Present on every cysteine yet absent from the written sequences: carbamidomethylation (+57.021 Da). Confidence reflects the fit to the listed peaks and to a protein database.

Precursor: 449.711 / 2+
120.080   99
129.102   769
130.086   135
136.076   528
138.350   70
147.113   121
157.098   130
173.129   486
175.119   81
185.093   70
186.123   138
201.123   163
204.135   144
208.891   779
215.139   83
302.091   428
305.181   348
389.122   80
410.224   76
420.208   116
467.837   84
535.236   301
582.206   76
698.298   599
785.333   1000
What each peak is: 147.113 y1 +K; 204.135 y2 +G; 305.181 y3 +T; 420.208 y4 +D; 535.236 y5 +D; 698.298 y6 +Y; 785.333 y7 +S; 201.123 b2 +IS; 129.102 y1-H2O; 130.086 y1-NH3; 186.123 y2-H2O; 173.129 a2; 136.076 Imm-Y
Best candidate: ISYDDTGK (99%)
Formula: C38H59N9O16 | Calculated monoisotopic mass: 897.4080 Da | Intensity explained: 70% | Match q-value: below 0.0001 | Protein's organism: Liquorilactobacillus hordei | Precursor neutral mass: 897.407 Da | Residues the ladder does not order: none

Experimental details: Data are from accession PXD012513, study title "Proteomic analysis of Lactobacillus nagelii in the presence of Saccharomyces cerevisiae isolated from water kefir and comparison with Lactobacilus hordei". The sample: organism: Liquorilactobacillus hordei; strain: TMW 1.1822; material: whole culture cells; treatment: none (single culture); time: 10 hour; medium: water kefir medium. Proteins were cut into peptides with trypsin. Measured on Q Exactive HF (HCD).